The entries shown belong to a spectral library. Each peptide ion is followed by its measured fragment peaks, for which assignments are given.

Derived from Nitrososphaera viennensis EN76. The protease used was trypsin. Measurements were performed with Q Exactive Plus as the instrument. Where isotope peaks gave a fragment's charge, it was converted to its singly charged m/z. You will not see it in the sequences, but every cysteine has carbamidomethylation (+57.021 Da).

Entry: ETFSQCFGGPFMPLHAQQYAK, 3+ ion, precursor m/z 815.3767
185.0920 8
195.0762 7
203.1028 7 a2
207.1125 7 int FS-CO
213.0870 20 b2-H2O
216.0979 10 int SQ
217.1338 9 int PF-CO
218.1512 9 y2
221.1281 5
231.0977 9 b2
235.1078 7 int FS
245.1283 10 int PF
280.1111 5
342.1453 11
355.0702 9
360.1551 15 b3-H2O
363.1669 4 int FSQ
365.1285 5 int CFG
381.2116 10 y3
414.2124 4
429.1769 5
447.1866 10 b4-H2O
490.2120 3
509.2738 4 y4
561.2837 4
593.8049 5 y10++
637.3306 6 y5
708.3641 12 y6
845.4304 13 y7
846.4240 25 y15++
1055.5631 100 y9
1186.6073 13 y10
1430.7205 16 y12
1487.7419 8 y13
1544.7611 6 y14
1544.7751 26
1629.8615 40
1851.8668 24 y16
1963.8971 4
2066.9536 7 y18
Est. probability: 99%

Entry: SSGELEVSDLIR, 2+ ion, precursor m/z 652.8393
183.1125 8
185.1642 5
187.0710 27 int GE
199.1796 5
201.1227 6 int EV-CO
213.3050 4
214.0818 13 b3-H2O
221.3472 4
228.1343 21
229.1191 3 int EV
243.1340 9 int EL
272.1718 29
274.1017 5 int SGE
300.1545 7 int GEL
333.1407 12 a4
343.1247 8 b4-H2O
359.0289 12
361.1368 27 b4
429.1962 4 int GELE
446.2232 6
456.2108 5 b5-H2O
496.0491 4
516.3093 7 y4
582.2831 4
585.2510 4 b6-H2O
603.2637 7 b6
603.3480 59 y5
702.4135 94 y6
735.3921 7
755.4724 6
756.0840 4
756.7594 5
831.4609 100 y7
842.8658 8
878.8907 5
921.8996 5
922.4136 6
944.5400 83 y8
1130.6102 22 y10
1197.4760 4
Est. probability: 99%